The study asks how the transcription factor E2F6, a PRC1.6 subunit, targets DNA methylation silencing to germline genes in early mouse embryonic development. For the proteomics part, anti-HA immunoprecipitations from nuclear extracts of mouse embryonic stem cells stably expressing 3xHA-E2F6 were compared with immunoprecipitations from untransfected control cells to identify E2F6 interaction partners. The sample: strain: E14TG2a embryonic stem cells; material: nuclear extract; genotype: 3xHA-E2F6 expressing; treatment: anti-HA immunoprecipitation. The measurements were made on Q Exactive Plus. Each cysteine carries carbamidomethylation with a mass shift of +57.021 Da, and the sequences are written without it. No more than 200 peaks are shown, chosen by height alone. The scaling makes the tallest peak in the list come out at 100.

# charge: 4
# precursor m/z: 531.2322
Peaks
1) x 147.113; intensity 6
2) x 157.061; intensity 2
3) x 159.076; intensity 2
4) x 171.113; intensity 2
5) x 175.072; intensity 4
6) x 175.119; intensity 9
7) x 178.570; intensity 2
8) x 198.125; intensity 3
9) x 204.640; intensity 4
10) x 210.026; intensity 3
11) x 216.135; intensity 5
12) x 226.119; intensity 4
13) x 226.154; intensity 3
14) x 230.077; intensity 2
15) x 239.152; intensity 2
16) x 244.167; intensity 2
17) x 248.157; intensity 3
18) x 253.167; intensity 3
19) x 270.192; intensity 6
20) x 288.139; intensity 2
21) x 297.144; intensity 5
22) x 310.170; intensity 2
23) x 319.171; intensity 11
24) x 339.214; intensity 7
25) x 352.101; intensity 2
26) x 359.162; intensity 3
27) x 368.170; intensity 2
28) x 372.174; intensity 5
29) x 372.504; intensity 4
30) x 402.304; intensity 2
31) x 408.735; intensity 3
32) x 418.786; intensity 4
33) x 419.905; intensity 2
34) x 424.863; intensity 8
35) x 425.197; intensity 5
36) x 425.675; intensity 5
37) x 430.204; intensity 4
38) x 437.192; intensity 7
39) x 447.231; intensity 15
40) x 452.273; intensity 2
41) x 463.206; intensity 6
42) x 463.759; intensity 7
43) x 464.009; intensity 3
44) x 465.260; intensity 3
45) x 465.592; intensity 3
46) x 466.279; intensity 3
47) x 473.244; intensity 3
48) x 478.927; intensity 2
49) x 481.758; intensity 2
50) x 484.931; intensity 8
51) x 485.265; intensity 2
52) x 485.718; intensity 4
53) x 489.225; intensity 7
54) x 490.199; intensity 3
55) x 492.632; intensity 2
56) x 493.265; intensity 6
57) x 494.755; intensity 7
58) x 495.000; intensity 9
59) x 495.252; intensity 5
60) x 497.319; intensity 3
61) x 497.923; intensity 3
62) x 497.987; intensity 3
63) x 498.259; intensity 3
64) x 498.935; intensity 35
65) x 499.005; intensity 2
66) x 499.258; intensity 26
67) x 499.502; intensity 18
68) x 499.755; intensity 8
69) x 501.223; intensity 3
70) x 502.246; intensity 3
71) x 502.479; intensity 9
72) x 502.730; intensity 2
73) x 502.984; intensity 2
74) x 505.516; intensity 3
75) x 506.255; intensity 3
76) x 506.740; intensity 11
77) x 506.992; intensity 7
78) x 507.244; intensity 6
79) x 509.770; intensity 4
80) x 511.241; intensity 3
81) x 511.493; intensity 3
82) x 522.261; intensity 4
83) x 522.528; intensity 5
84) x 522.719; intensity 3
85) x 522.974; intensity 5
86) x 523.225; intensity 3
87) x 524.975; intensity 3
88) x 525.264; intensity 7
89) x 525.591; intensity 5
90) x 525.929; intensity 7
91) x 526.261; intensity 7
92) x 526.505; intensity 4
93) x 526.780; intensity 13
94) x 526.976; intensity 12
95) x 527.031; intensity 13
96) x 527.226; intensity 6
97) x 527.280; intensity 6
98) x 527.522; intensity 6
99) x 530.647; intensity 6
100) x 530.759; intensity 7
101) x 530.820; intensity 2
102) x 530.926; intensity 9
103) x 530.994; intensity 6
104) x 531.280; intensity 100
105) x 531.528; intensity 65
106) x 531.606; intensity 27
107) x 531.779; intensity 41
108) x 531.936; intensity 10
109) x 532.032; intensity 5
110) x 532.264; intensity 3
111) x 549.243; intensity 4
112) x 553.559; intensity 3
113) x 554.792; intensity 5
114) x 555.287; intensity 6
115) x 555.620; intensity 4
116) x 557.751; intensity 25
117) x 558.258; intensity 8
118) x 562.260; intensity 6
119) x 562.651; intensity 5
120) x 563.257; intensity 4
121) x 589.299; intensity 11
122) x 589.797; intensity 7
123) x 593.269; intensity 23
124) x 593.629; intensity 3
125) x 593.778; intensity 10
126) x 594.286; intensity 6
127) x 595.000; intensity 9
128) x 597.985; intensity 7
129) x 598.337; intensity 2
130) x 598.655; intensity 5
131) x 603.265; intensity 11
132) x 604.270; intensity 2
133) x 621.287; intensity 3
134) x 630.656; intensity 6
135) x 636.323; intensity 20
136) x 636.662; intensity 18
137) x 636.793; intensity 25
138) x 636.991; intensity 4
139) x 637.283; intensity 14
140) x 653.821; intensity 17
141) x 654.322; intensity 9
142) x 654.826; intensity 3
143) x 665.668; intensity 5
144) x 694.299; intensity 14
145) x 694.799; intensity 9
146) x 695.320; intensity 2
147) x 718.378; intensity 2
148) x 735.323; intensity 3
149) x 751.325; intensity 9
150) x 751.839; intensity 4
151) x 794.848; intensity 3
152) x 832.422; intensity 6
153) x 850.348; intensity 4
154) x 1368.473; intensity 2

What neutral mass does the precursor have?
Neutral mass: 2120.900 Da; formula: (m/z − 1.00728) × 4.

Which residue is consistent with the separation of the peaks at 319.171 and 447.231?
The spacing comes out at 128.060. That corresponds to glutamine (Q), residue mass 128.059.

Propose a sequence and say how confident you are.
LRS[Phospho]PSNDSAHRSGDDQGSR [almost certain]

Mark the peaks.
636.793: y(12)++, 557.751: y(10)++, 593.269: y(11)++, 447.231: y(4), 694.299: y(13)++, 526.976: precursor-NH3++++, 319.171: y(3), 506.740: precursor-H3PO4++++, 603.265: b(5)-H2O, 593.778: y(11)++ iso1, 175.119: y(1), 751.325: y(14)++, 694.799: y(13)++ iso1, 558.258: y(10)++ iso1, 424.863: y(12)+++, 506.992: precursor-H3PO4++++ iso1, 437.192: b(3), 489.225: y(9)++, 339.214: b(3)-H3PO4, 270.192: b(2), 594.286: y(11)++ iso2, 463.206: y(13)+++, 562.260: y(5), 507.244: precursor-H3PO4++++ iso2, 527.226: precursor-NH3++++ iso1, 372.174: y(10)+++, 425.197: y(12)+++ iso1, 425.675: b(7)++, 850.348: b(7), 372.504: y(10)+++ iso1, 751.839: y(14)++ iso1, 430.204: y(4)-NH3, 549.243: y(10)-NH3++, 563.257: y(5) iso1, 794.848: y(15)++, 359.162: b(6)-H2O++, 735.323: b(6), 501.223: y(14)+++, 621.287: b(5), 253.167: b(2)-NH3, 604.270: b(5)-H2O iso1, 368.170: b(6)++

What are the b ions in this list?
b2, b3, b5, b6 and b7.

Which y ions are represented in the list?
y1, y3, y4, y5, y9, y10, y11, y12, y13, y14 and y15.

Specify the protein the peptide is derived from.
Zinc finger CCCH domain-containing protein 13 (Zc3h13, E9Q784), residues 1271 to 1289.

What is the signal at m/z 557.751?
What appears at m/z 557.751 is y(10)++, namely the last 10 residues (HRSGDDQGSR), charge 2+.